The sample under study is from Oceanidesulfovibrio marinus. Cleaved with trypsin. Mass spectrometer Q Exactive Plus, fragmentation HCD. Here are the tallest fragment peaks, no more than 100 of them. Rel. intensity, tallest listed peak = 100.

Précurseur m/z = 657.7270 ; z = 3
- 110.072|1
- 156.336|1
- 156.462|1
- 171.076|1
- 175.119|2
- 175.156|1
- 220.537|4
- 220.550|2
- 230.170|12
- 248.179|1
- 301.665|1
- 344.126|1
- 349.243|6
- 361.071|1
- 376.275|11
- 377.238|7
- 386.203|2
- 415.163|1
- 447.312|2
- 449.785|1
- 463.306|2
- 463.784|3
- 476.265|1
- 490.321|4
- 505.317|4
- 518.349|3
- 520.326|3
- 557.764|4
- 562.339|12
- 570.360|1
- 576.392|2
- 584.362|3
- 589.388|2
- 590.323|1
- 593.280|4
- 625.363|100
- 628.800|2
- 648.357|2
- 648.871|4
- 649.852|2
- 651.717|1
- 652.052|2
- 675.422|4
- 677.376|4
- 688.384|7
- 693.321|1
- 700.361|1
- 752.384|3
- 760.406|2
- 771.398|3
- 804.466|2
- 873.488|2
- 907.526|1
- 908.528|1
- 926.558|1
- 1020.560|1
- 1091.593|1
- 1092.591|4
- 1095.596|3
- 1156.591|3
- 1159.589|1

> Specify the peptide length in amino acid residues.
Number of residues: 13.

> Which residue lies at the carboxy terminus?
Lysine, symbol K.

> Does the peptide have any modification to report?
Yes, report a TMT 6/10/11-plex tag on the N-terminus and a TMT 6/10/11-plex tag on K13.

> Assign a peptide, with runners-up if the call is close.
[TMT6plex]-LRQEAVIQEGIEK[TMT6plex]
How sure: very high, 98%
Alternative assignments: none found

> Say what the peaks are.
230.170 is intact tag, 376.275 is y1, 505.317 is y2, 648.871 is b9(2+), 675.422 is y4, 463.784 is b6(2+), 520.326 is b7(2+), 652.052 is p-NH3(3+), 804.466 is y5, 651.717 is p-H2O(3+), 926.558 is b6
Probable second peptide in the scan: [TMT6plex]-EHGFAPMDAAEAAAK[TMT6plex], 3+, precursor 658.68. Ions: 447.312 is y2, 518.349 is y3, 589.388 is y4, 700.361 is b4, 771.398 is b5